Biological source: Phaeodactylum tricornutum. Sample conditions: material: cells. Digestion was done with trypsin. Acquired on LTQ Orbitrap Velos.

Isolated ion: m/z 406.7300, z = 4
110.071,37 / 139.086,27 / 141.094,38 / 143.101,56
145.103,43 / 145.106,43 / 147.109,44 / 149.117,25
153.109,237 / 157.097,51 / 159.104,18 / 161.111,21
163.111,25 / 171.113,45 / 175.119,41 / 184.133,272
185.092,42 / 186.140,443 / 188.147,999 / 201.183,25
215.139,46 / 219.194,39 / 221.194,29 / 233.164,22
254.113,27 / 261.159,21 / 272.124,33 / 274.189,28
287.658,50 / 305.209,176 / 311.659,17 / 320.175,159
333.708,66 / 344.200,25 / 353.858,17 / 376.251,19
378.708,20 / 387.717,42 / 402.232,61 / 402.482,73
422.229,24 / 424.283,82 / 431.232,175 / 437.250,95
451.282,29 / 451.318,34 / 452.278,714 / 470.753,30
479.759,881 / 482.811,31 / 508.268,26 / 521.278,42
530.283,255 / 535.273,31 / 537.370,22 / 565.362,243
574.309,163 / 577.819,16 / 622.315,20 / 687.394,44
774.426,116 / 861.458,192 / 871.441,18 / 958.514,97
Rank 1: [+304.2054]-FITPSSLHYVR - fairly high, 90%
Molecular formula: C69[13C]7H118N19[15N]O19
Calculated mass: 1622.9087 Da
Intensity explained: 57%
Bond coverage: 10 of 10
Species: Phaeodactylum tricornutum
Neutral mass: 1622.891 Da
Order not fixed by the main ion series: none
Assigned peaks: {"y(8)(2+)": 479.759, "b(1)": 452.278, "y(9)(2+)": 530.283, "b(2)": 565.362, "y(7)": 861.458, "y(7)(2+)": 431.232, "y(4)": 574.309, "y(8)(3+)": 320.175, "y(6)": 774.426, "y(8)": 958.514, "y(3)": 437.250, "a(1)": 424.283, "p-NH3(4+)": 402.482, "p-H2O(4+)": 402.232, "PS-CO internal": 157.097, "y(4)(2+)": 287.658, "IT internal": 215.139, "y(5)": 687.394, "y(6)(2+)": 387.717, "y(9)-H2O(2+)": 521.278, "PS internal": 185.092, "y(1)": 175.119, "H immonium": 110.071, "PSS internal": 272.124, "y(8)-H2O(2+)": 470.753, "y(2)": 274.189, "PSS-H2O internal": 254.113, "y(5)(2+)": 344.200, "y(7)-H2O(2+)": 422.229, "a(2)": 537.370, "y(6)-H2O(2+)": 378.708, "y(9)(3+)": 353.858, "y(10)-H2O(2+)": 577.819}